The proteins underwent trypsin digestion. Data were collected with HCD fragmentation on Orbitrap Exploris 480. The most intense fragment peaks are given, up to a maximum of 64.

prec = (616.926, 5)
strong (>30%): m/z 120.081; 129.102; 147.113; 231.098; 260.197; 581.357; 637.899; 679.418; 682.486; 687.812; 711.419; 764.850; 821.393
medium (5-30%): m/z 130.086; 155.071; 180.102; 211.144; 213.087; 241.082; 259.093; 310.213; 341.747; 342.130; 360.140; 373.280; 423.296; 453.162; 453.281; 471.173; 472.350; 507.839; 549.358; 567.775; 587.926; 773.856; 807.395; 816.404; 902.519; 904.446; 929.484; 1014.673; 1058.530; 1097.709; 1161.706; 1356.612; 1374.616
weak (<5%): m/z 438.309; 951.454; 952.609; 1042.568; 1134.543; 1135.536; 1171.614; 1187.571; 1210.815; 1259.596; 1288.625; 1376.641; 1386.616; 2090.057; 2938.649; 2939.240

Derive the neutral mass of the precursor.
With 1.00728 as the proton mass, (m/z − 1.00728) × 5 = 3079.594 Da.

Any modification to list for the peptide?
Yes, specifically oxidation on M15 and oxidation on M17.

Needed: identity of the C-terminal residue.
K = lysine.

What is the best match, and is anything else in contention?
EETEELKRFDDPGLM(ox)LM(ox)GFKPLVLLK
Certainty: 99%

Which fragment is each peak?
F immonium = 120.081, y(1)-H2O = 129.102, y(1)-NH3 = 130.086, y(1) = 147.113, internal-PL = 211.144, internal-DP = 213.087, a(2) = 231.098, b(2)-H2O = 241.082, b(2) = 259.093, y(2) = 260.197, internal-PLV = 310.213, y(6)++ = 341.747, b(3)-H2O = 342.130, b(3) = 360.140, y(3) = 373.280, internal-PLVL = 423.296, internal-KPLV = 438.309, b(4)-H2O = 471.173, y(4) = 472.350, y(9)++ = 507.839, y(10)-CH4SO++ = 549.358, y(10)++ = 581.357, y(11)++ = 637.899, y(12)-CH4SO++ = 679.418, y(6) = 682.486, b(11)-H2O++ = 687.812, y(12)++ = 711.419, b(13)-H2O++ = 764.850, b(13)++ = 773.856, b(14)-H2O++ = 821.393, b(16)-H2O++ = 951.454, y(9) = 1014.673, y(10)-CH4SO = 1097.709, y(10) = 1161.706, b(10)-H2O = 1259.596, b(11)-H2O = 1374.616